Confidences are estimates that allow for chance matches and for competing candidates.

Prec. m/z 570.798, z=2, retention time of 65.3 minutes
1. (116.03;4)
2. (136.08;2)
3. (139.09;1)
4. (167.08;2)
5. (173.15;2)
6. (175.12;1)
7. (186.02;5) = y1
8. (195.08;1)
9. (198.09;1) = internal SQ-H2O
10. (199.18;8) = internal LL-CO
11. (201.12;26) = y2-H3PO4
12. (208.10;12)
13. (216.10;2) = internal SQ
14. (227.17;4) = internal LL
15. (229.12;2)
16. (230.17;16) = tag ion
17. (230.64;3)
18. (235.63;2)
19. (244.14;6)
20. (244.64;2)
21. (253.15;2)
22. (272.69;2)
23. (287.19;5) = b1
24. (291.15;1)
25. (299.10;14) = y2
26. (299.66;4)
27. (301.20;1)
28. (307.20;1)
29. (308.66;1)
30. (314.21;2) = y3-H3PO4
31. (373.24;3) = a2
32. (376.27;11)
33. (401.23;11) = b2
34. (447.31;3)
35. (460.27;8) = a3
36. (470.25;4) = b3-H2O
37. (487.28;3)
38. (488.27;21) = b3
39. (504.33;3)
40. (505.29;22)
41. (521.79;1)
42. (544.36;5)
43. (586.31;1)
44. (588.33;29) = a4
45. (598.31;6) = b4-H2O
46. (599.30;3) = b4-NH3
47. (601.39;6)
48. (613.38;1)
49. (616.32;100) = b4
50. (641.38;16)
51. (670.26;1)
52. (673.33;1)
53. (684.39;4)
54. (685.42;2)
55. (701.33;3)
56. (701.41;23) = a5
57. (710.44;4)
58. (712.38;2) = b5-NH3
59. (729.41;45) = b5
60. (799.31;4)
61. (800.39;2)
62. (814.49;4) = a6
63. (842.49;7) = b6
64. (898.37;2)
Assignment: [TMT6plex]-GNSQLLLS[Phospho], firm
Formula: C43[13C]4H83N11[15N]O18P
Calculated mass: 1139.5790 Da
Backbone bonds with an ion: 7 of 7
From protein: 28S rRNA (cytosine(4447)-C(5))-methyltransferase (NOP2, P46087)
Residues: 805-812
Species: Homo sapiens
Neutral mass: 1139.581 Da
Order taken from the database: none

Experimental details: The biological material was derived from Homo sapiens. Recorded for this sample: material: biliary tract cancer cells; strain: KKU-100; time: 15 min; extract: Fe(III)-IMAC phosphopeptide enrichment. The protease here was trypsin. Note that the instrument was Q Exactive.